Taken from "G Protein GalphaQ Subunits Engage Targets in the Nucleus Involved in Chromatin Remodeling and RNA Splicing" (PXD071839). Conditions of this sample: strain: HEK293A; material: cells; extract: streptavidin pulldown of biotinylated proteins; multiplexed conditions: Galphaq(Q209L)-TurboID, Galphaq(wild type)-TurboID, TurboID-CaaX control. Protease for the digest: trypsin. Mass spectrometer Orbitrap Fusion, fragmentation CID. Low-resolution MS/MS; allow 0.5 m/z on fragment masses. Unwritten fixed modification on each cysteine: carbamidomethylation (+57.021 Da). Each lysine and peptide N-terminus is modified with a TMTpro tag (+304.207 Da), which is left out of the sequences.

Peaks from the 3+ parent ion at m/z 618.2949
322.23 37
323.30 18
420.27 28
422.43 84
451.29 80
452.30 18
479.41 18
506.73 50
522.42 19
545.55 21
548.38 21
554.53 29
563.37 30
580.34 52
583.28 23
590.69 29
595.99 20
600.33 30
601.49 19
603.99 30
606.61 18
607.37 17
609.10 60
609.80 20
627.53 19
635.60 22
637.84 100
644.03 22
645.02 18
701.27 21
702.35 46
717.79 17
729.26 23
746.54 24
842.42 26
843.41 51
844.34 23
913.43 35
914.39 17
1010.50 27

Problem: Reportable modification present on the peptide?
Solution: No, none.

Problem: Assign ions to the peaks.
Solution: y4 (420.27), y5 +Y (583.28), y7 +PY (843.41), y7(2+) (422.43), y8(2+) +N (479.41), y12(2+) (701.27), b6 (1010.50), b7(2+) +P (554.53), b2-H2O or y10-H2O(2+) (563.37), y7 13C (844.34)

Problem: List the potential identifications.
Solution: FEEEGNPYYSSAR
Confidence in the match: 0.99
Runners-up: nothing close